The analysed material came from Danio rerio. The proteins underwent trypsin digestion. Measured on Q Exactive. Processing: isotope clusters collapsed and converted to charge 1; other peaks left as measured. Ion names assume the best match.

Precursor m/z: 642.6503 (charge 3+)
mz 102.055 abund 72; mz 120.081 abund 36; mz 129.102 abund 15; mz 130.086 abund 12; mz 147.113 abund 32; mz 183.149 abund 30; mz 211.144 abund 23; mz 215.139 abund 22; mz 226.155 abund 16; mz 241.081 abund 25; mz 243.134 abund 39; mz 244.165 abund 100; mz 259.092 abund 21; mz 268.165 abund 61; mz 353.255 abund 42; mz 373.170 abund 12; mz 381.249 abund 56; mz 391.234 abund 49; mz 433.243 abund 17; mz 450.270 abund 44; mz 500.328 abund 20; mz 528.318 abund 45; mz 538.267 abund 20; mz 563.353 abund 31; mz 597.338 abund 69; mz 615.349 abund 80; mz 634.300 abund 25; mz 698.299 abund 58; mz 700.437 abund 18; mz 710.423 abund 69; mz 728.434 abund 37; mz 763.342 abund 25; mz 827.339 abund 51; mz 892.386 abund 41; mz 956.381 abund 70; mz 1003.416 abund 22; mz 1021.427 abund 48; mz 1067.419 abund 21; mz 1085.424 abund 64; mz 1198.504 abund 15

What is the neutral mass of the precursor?
Multiplying (m/z − 1.00728) by 3 gives a neutral mass of 1924.929 Da.

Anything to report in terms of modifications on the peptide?
Yes, report carbamidomethylation on C12 and oxidation on M13.

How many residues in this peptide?
Its length is 16 residues.

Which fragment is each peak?
y1 = 147.113; y2 = 244.165; y3 = 391.234; y4 = 538.267; y5 = 698.299; y6 = 827.339; y7 = 956.381; y8 = 1085.424; y9 = 1198.504; b2 = 211.144; b3 = 268.165; b4 = 381.249; b5 = 528.318; b6 = 615.349; b7 = 728.434; y1-18 = 129.102; y1-17 = 130.086; y2-18 = 226.155; y5-64 = 634.300; y6-64 = 763.342; y7-64 = 892.386; y8-64 = 1021.427; y8-18 = 1067.419; b6-18 = 597.338; b7-18 = 710.423; a2 = 183.149; a4 = 353.255; a7 = 700.437; internal LE-28 = 215.139; internal EE-18 = 241.081; internal LE = 243.134; internal EE = 259.092; immonium E = 102.055; immonium F = 120.081

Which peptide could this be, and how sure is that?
{"PLGIFSILEEEC[Carbamidomethyl]M[Oxidation]FPK": 0.99}